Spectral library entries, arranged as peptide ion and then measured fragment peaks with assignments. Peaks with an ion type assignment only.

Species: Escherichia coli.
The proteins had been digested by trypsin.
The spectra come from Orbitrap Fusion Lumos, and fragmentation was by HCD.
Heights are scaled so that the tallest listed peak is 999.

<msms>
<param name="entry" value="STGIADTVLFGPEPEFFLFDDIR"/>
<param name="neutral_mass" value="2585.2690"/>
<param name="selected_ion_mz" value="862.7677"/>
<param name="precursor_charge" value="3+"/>
<MZ>1298.646 649.827 665.328 791.386 925.481 778.413 1072.550 288.204 1005.528 1288.646 864.920 227.103 921.463 762.875 745.376 858.460 518.259 727.365 987.518 284.125 1062.550 840.449 1581.762 1514.742 1524.741 374.173 1201.593 199.108 403.232 431.194 359.194 1044.540 331.199 175.120 545.259 646.307 228.099 628.296 1661.810 155.082 1427.688 430.232 536.779 1270.635 521.241 634.326 246.109</MZ>
<RelativeIntensity>999 882 698 673 534 522 393 392 377 329 320 320 300 244 242 227 211 184 174 171 167 156 139 124 122 115 115 109 99 86 83 82 81 77 75 67 64 57 54 51 51 49 49 46 45 42 40</RelativeIntensity>
<assignment>"y(10)" "y(10)(2+)" "y(5)" "y(13)(2+)" "y(7)" "y(6)" "y(8)" "y(2)" "b(10)" "b(13)" "y(14)(2+)" "int PE" "y(15)(2+)" "y(12)(2+)" "b(8)" "b(9)" "y(4)" "b(8)-H2O" "b(10)-H2O" "int GPE" "b(11)" "b(9)-H2O" "y(13)" "b(15)" "y(12)" "int PEF" "y(9)" "int PE-CO" "y(3)" "int FGPE" "b(4)" "b(11)-H2O" "a(4)" "y(1)" "b(6)" "b(7)" "b(3)-H2O" "b(7)-H2O" "b(16)" "int GP" "y(11)" "b(5)" "y(8)(2+)" "b(13)-H2O" "int PEFF" "int PEFFL" "b(3)"</assignment>
</msms>
Est. probability: 0.99